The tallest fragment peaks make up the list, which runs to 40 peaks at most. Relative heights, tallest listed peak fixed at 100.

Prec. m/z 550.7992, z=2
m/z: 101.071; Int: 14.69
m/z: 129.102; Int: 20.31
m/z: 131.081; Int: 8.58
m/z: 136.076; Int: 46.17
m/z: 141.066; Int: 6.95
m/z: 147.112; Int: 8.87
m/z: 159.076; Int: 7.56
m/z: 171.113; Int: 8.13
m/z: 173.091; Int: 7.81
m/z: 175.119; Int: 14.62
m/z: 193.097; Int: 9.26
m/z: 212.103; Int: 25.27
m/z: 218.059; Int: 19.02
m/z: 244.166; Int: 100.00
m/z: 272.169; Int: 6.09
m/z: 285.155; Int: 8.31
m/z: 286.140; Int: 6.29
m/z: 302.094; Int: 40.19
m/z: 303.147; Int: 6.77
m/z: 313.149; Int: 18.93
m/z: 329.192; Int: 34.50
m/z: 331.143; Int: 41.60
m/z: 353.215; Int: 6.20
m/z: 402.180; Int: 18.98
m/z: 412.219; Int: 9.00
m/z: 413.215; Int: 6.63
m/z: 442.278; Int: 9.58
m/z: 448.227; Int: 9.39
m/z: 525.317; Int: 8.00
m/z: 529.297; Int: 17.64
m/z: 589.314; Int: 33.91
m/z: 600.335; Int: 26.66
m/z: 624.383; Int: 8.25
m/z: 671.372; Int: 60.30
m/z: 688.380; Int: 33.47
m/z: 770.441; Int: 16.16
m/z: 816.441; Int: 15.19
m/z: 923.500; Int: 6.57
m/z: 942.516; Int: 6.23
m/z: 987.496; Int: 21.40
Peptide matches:
- IGNQVM[Oxidation]LGPR (99%)
Mods: oxidation on M6 | Mass error: +2.8 ppm | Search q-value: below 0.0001 | Protein: Acetyltransferase (BSQ49_05850, A0A3Q8CEU2) | Measured neutral mass: 1099.584 Da | Order not shown by the fragments: none
Peaks accounted for: 175.119 (y1), 272.169 (y2), 329.192 (y3), 442.278 (y4), 589.314 (y5), 688.380 (y6), 816.441 (y7), 987.496 (y9), 171.113 (b2), 285.155 (b3), 413.215 (b4), 525.317 (y5-CH4SO), 624.383 (y6-CH4SO), 923.500 (y9-CH4SO), 101.071 (Imm-Q)

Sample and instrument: Sample conditions: organism: Liquorilactobacillus hordei; strain: TMW 1.1822; material: whole culture cells; treatment: none (single culture); time: 10 hour; medium: water kefir medium. enzyme=trypsin. The instrument in this experiment was Q Exactive HF; ions were fragmented by HCD.